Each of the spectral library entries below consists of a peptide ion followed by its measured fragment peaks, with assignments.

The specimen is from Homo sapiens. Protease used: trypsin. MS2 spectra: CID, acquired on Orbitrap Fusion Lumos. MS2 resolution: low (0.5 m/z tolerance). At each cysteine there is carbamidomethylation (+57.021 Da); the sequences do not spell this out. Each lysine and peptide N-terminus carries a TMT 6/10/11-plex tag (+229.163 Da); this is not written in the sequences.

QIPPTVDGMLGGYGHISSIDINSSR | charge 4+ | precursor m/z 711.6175
376.3 10
424.4 4
431.3 4
447.3 4
451.2 4
463.2 8 y4
471.3 14 b2
472.4 3 b2 13C
501.3 5
502.2 3
510.4 6
513.4 6
518.5 6
519.5 22 b8++
540.3 3
546.5 4
547.4 4
561.9 4
576.4 9 y5
577.5 3 y5 13C
585.1 26
588.2 5
599.3 100
600.3 4
602.4 5
620.3 5
622.9 4
632.6 11
641.6 26 b10++
642.5 6
643.6 4
646.2 3
651.7 7
652.4 3
661.7 4
663.0 3
668.8 3
670.1 15 b11++
674.6 5
675.6 5
679.0 5
679.9 23
688.0 4
689.7 4
690.4 4
691.3 18 y6
692.3 9 y6 13C
694.1 14
695.4 9
696.5 3
697.7 3
698.5 15 b12++
699.7 7
700.4 5
701.1 3
703.0 28
704.3 3
738.2 12
753.5 18 y14++
754.2 10
763.8 3
764.5 3
773.2 7
780.0 5
781.8 27 y15++
782.5 54
786.2 4
794.7 13
797.7 12
798.7 34
838.2 18
839.0 17
861.9 5
864.6 3
871.1 4
877.6 6
879.7 7
891.4 4 y8
904.2 5
905.3 6
909.3 3
910.5 4
921.6 3
922.6 7
932.7 5
933.6 5
948.9 5
977.3 6
978.3 4
988.3 3
989.3 3
990.2 7
991.0 4
1012.0 12 b18-NH3++ or b18-H2O++
1012.8 5
1021.2 5
1037.7 4 b8
1047.4 3
1077.4 3
1134.9 5
Reliability: almost certain, 98%

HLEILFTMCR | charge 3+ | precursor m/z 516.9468
221.1 2
227.2 2
233.1 1
249.2 2
261.1 2
284.2 2
291.2 4
293.7 2
305.3 20 b3++
335.1 8 y2
347.8 10
348.7 5
357.7 16 y5++
361.0 3
361.8 97 b4++
367.3 4 b1
374.4 2
376.3 9
377.3 2
392.0 2
397.8 26
404.3 24
405.3 9
408.9 2
414.3 8 y6++
417.4 2
418.4 100 b5++
432.0 2
449.4 2
458.3 3
460.3 2
462.0 3
464.2 2
466.2 26 y3
467.4 3 y3 13C
470.9 14 y7++
472.1 2
473.2 6
475.4 9
477.1 2
477.8 9
478.4 4
480.5 7 b2
481.4 7
482.6 5
486.8 6
487.5 2
488.3 2
489.5 3
490.5 3
491.9 29 b6++
494.2 2
495.1 3
495.9 3
496.9 3
499.2 13
501.0 3
502.1 11
502.8 3
504.2 2
505.1 9
506.0 5
508.0 20
508.8 6
511.0 46 precursor-H2O+++
533.4 18 b7-H2O++
542.5 11 b7++
543.5 2
546.3 2
559.3 2
563.4 2
567.2 60 y4
568.3 5 y4 13C
574.3 2
586.4 3
587.5 4
588.3 2
592.1 2
598.9 4
608.2 2
609.4 24 b3
610.3 3 b3 13C
657.3 2
658.4 2
674.1 2
679.1 2
687.6 4
696.3 10 y5-H2O
697.2 3 y5-H2O 13C
714.4 88 y5
715.3 13 y5 13C
722.5 41 b4
723.5 6 b4 13C
755.5 12
809.4 4
827.4 18 y6
828.5 3 y6 13C
835.6 22 b5
836.6 4 b5 13C
940.5 5 y7
Reliability: almost certain, 99%

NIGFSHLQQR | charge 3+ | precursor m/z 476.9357
158.1 1
175.1 4 y1
179.2 2
197.1 3
207.1 1
215.3 3
223.3 2
225.2 3
230.2 1
251.2 3
257.7 4
286.1 2
303.2 9 y2
332.5 2
338.2 2
341.3 40 y5++
344.2 5 b1
351.8 1
358.3 1
365.7 5
367.3 2
374.8 5 b5++
375.9 8
384.8 23 y6++
411.3 1
412.3 2
413.2 7 y3-H2O
414.2 5
420.4 9
425.3 1
428.5 3
429.3 38 a2
429.9 3
431.3 68 y3
432.2 3 y3 13C
433.6 2
434.3 35 b6-H2O++
434.9 2
441.1 2
443.3 60 b6++
446.0 2
455.2 1
456.3 2
457.3 8 b2
458.3 6
459.1 2
461.0 5
462.1 4
463.0 2
465.0 13
466.1 3
467.0 1
468.2 2
469.9 2
471.0 52 precursor-H2O+++
471.8 1
485.7 3
486.7 2
490.8 1
499.8 20 b7++
508.3 2
514.4 38 b3
527.3 3 y4-NH3
543.5 2 y9++
544.3 100 y4
545.3 7 y4 13C
549.8 1
555.0 2
563.9 20 b8++
572.2 3
572.9 1
600.3 2
614.0 1
619.0 2
619.8 1
622.5 1
627.9 17 b9++
629.0 1
633.4 6 a4
636.1 9
637.1 9
637.9 3
661.4 41 b4
662.4 2 b4 13C
664.5 1
681.4 28 y5
682.4 1 y5 13C
689.3 2
720.4 2
730.4 16 b5-H2O
731.5 1 b5-H2O 13C
747.7 2
748.4 61 b5
749.4 3 b5 13C
750.4 4 y6-H2O
768.4 14 y6
769.4 1 y6 13C
885.5 4 b6
915.4 2 y7
972.5 1
Reliability: almost certain, 99%

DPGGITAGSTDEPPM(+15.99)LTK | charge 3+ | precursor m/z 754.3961
345.2 3 b1
376.3 9 y1
377.3 2 y1 13C
386.0 3
412.4 4
418.0 5
433.4 5
434.5 13
435.7 2
444.9 2
450.0 4
457.5 3
466.5 100 y6++
467.4 4
477.4 8 y2
490.2 2
493.4 2
520.8 4
529.9 4
531.1 3
535.1 7
546.4 4
555.4 3
556.4 3 b4
561.2 2
583.6 2
586.5 8
590.4 5 y3
592.8 2
595.4 2
601.6 3
630.1 2
639.1 2
648.2 5
657.1 6
659.4 2
662.3 3
663.2 2
664.8 3
666.2 6
669.4 7 b5
670.4 4
677.1 4
682.6 2
685.4 2
701.4 2
702.4 2
705.9 2
710.5 4
711.4 2
714.5 3
719.4 2 y4-H2O
722.8 21
729.1 2
733.4 4
734.6 4
736.9 10
738.1 2
739.5 2
741.1 2
742.8 21
744.9 2
745.8 13
770.5 5 b6
771.5 3 b6 13C
802.3 3
832.6 14
834.5 4 y5
835.6 4
836.8 2
841.5 7 b7
842.5 4 b7 13C
858.7 7
893.3 4
898.6 3 b8
899.5 2 b8 13C
914.2 19
915.2 3
931.6 21 y6
932.6 17
934.8 3
943.8 6
944.5 2
970.7 4
985.5 4 b9
986.5 4
987.4 2
1020.8 2
1046.8 3
1060.6 3 y7
1061.6 2 y7 13C
1064.7 3
1087.6 2
1175.7 3 y8
1176.7 3
1201.5 2
1202.6 3
1330.6 21 b12
1331.7 27
1332.6 4
Reliability: almost certain, 99%